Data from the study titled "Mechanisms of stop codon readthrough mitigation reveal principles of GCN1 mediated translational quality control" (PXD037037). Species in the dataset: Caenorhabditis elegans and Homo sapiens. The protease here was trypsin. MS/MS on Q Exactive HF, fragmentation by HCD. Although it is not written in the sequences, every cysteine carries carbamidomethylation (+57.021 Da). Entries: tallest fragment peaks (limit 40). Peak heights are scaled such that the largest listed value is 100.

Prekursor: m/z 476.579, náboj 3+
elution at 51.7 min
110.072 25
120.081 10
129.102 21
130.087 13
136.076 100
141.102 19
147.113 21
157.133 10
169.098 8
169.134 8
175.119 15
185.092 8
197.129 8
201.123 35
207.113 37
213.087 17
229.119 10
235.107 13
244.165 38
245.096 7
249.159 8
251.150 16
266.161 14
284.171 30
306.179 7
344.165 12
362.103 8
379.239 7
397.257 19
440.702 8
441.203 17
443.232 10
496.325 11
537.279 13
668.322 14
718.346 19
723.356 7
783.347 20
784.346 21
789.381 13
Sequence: M[Oxidation]PVVTSDDAVIHK [firm]
Mods: oxidation on M1
Formula: C61H102N16O21S
Intensity explained: 26%
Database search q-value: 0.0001
Protein: Regulator of microtubule dynamics protein 1 (CELE_F33H2.6, O62216)
Position in protein: 272-284
Species: Caenorhabditis elegans
Annotated peaks:
284.17 → y2
110.07 → immonium H
129.10 → y1-H2O
147.11 → y1
397.26 → y3
266.16 → y2-H2O
130.09 → y1-NH3
344.17 → b3
496.33 → y4
443.23 → b4
245.10 → b2